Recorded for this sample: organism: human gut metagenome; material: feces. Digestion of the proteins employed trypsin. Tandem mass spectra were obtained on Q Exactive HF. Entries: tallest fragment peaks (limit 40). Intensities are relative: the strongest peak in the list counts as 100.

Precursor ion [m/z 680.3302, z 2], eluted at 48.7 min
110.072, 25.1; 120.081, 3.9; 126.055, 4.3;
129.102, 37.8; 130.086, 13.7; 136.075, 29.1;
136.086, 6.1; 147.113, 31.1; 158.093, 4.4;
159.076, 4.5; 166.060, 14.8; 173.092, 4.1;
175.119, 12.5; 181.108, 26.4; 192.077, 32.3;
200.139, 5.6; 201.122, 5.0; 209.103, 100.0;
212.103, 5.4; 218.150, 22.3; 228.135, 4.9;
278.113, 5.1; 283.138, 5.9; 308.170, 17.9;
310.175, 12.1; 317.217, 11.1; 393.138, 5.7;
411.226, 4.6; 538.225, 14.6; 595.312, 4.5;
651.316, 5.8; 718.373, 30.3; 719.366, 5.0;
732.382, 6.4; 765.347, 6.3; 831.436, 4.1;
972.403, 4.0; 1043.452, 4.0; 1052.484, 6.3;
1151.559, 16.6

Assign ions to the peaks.
* 147.113 = y1 +K
* 218.150 = y2 +A
* 317.217 = y3 +V
* 595.312 = y5 +YD
* 1052.484 = y9
* 1151.559 = y10 +V
* 209.103 = b2 +AH
* 308.170 = b3 +V
* 538.225 = b5 +DD
* 651.316 = b6 +I
* 765.347 = b7 +N
* 1043.452 = b9 +YD
* 129.102 = y1-H2O
* 130.086 = y1-NH3
* 200.139 = y2-H2O
* 201.122 = y2-NH3
* 181.108 = a2
* 228.135 = int IN
* 278.113 = int NY
* 393.138 = int NYD
* 110.072 = Imm-H
* 136.075 = Imm-Y

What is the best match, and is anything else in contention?
AHVDDINYDVAK
Confidence in the match: 99%

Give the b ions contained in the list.
b2, b3, b5, b6, b7 and b9.

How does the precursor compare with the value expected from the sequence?
theoretical_mz=680.3306; error=-0.6 ppm.

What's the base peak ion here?
You are looking at b2 at m/z 209.103, which corresponds to the first 2 residues (AH), charge 1+.

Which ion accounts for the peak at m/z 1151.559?
The peak at m/z 1151.559 is assigned to y10, which represents the last 10 residues (VDDINYDVAK), charge 1+.